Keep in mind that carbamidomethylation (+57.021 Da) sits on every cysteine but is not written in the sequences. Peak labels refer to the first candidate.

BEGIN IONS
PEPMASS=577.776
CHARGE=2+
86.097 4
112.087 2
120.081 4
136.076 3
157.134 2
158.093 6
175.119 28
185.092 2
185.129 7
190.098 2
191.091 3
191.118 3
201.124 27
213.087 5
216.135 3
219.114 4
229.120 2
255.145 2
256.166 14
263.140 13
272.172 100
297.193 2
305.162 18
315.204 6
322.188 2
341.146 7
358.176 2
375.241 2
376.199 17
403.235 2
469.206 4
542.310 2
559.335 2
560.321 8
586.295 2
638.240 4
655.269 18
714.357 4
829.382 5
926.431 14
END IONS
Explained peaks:
- 86.097: Imm-L/I
- 112.087: Imm-R-NH3
- 158.093: y1-NH3
- 175.119: y1
- 185.092: int PD-CO
- 201.124: a2
- 213.087: int PD
- 229.120: b2
- 255.145: y2-NH3
- 272.172: y2
- 341.146: int PDQ
- 469.206: int PDQQ
- 586.295: y5
- 655.269: int PDQQAD
- 714.357: y6
- 829.382: y7
- 926.431: y8
Likeliest peptide: DLPDQQADPR
Confidence: 99%
Alternatives: nothing close
PTMs: none; Calculated monoisotopic mass: 1153.5364 Da; Matched intensity: 65%; From protein: Uncharacterized protein (SRIMR7_01145, A0ABY3YS28); Position in protein: 18-27; Protein's organism: Streptomyces rimosus; Residues the ladder does not order: D1-L2, Q6-D8

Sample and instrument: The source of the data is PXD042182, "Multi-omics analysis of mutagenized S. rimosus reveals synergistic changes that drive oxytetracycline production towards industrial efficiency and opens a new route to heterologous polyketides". Sample origin: Streptomyces rimosus subsp. rimosus. Sample details: material: cells. Proteins were subjected to digestion with trypsin. The mass spectrometer was Q Exactive HF. The peak lists were processed by MaxQuant, which moves fragments of known charge to their 1+ m/z.